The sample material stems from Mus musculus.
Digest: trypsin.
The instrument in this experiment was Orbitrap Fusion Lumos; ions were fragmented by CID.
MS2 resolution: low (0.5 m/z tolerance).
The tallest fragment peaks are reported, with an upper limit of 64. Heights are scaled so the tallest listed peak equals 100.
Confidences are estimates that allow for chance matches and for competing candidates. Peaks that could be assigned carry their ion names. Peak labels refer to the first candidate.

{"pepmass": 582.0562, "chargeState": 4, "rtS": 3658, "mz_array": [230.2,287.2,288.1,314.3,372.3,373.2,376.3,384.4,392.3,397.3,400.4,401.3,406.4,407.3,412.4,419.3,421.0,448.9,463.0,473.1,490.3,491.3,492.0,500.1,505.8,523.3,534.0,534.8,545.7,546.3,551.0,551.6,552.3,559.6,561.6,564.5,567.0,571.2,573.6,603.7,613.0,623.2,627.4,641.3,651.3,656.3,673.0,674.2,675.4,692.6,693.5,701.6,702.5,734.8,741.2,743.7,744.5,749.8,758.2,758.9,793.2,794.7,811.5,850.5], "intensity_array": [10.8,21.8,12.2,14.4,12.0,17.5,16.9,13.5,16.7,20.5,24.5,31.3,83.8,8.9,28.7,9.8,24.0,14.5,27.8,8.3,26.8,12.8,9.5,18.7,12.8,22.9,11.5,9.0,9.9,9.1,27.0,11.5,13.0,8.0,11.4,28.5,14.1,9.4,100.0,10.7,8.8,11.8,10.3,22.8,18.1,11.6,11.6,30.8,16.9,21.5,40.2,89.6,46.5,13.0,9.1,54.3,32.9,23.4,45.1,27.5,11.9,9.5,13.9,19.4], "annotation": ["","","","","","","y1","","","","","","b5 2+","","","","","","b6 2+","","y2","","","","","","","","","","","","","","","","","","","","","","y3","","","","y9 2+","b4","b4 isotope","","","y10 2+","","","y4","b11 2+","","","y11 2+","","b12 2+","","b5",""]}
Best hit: [TMT6plex]-TEITHLGTC[Carbamidomethyl]QDVNHNK[TMT6plex] (99%)
Modifications: a TMT 6/10/11-plex tag on the N-terminus, carbamidomethylation on C9 and a TMT 6/10/11-plex tag on K16
Monoisotopic mass: 2324.1949 Da
Error: +0.4 ppm
Protein's organism: Mus musculus
Order not shown by the fragments: T1-T4, T8-D11